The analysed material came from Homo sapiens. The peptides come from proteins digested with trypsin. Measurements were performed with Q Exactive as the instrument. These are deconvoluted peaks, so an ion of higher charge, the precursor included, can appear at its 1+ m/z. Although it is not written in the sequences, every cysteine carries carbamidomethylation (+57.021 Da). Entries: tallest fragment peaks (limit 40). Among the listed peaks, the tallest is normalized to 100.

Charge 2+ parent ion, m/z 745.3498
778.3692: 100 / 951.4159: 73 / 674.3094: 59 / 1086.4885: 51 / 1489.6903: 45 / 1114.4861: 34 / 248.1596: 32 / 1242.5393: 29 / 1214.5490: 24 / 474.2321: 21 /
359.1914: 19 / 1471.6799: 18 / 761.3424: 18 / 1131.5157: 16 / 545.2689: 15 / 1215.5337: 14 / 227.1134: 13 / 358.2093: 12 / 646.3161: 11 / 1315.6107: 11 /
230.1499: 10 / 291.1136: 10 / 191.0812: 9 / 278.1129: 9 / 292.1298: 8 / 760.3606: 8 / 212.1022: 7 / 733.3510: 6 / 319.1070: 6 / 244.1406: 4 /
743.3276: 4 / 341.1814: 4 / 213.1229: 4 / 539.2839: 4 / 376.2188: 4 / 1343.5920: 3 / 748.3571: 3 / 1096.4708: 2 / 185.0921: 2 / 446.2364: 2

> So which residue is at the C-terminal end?
Residue: lysine (K).

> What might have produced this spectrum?
SRTEAESW(kyn)YQTK - good, 90%

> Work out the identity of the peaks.
227.11: b2-NH3+, 230.15: y2-H2O+, 244.14: b2+, 248.16: y2+, 278.11: int. SW(kyn), 292.13: int. YQ, 358.21: y3-H2O+, 359.19: y3-NH3+, 376.22: y3+, 446.24: a4+, 474.23: b4+, 539.28: y4+, 545.27: b5+, 646.32: a6+, 674.31: b6+, 733.35: a7+, 743.33: b7-H2O+, 761.34: b7+, 951.42: b8+, 1086.49: a9+, 1096.47: b9-H2O+, 1114.49: b9+, 1214.55: a10+, 1242.54: b10+, 1343.59: b11+, 1489.69: parent+